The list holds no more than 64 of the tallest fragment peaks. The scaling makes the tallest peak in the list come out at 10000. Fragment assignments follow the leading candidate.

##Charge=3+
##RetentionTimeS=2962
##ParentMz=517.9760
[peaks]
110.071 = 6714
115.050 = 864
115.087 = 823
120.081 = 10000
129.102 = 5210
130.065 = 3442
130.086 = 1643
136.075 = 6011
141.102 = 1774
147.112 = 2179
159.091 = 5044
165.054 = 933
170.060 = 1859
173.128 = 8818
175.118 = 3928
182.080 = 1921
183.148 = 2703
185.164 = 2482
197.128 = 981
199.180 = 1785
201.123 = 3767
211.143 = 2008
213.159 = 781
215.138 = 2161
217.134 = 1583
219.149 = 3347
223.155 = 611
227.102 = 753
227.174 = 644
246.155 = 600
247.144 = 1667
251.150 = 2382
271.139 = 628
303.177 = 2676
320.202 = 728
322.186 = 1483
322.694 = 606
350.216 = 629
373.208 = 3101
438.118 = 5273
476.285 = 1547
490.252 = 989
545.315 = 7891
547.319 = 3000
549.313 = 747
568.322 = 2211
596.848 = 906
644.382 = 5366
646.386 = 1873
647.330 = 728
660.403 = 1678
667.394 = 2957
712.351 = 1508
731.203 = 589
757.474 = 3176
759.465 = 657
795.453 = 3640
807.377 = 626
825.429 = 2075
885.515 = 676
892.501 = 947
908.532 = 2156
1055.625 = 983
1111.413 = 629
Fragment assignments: 175.118 [y1]; 303.177 [y2]; 545.315 [y3]; 644.382 [y4]; 322.694 [y4^2+]; 757.474 [y5]; 885.515 [y6]; 1055.625 [y8]; 596.848 [y9^2+]; 247.144 [b2]; 568.322 [b5]; 667.394 [b6]; 795.453 [b7]; 908.532 [b8]; 219.149 [a2]; 322.186 [int LHA]; 350.216 [int VLH]; 110.071 [imm. H]; 120.081 [imm. F]
Possible peptides:
1) FVLHAVQLVK[+114.0429]QR (firm)
Explained intensity: 40% | Cleavages seen: 10 of 11 | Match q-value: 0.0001 | Species: Mus musculus | Precursor neutral mass: 1550.906 Da

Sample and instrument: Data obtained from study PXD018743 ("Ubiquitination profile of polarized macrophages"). Organism: Mus musculus. Proteins were subjected to digestion with trypsin. Mass spectrometer Q Exactive, fragmentation HCD.